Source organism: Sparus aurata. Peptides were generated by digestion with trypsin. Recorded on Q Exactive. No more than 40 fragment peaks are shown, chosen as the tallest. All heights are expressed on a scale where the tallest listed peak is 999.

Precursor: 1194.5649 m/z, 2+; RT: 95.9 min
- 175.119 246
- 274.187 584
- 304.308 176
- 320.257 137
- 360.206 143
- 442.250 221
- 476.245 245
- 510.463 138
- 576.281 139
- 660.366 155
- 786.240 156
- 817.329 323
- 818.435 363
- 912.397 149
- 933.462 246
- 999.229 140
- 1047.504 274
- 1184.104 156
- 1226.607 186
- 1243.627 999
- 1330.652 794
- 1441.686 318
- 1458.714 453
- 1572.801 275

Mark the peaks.
y1+ (175.12) | y2+ (274.19) | y4+ (476.25) | y6+ (660.37) | y8+ (818.44) | y9+ (933.46) | y10+ (1047.50) | y12+ (1243.63) | y13+ (1330.65) | y14+ (1458.71) | b8+ (817.33) | y12-NH3+ (1226.61) | y14-NH3+ (1441.69) | b9-H2O+ (912.40)

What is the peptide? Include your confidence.
DLSSDGNQLQSPVNDSAALSDVR
Estimated confidence: near certain, 99%

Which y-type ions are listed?
y1, y2, y4, y6, y8, y9, y10, y12, y13 and y14.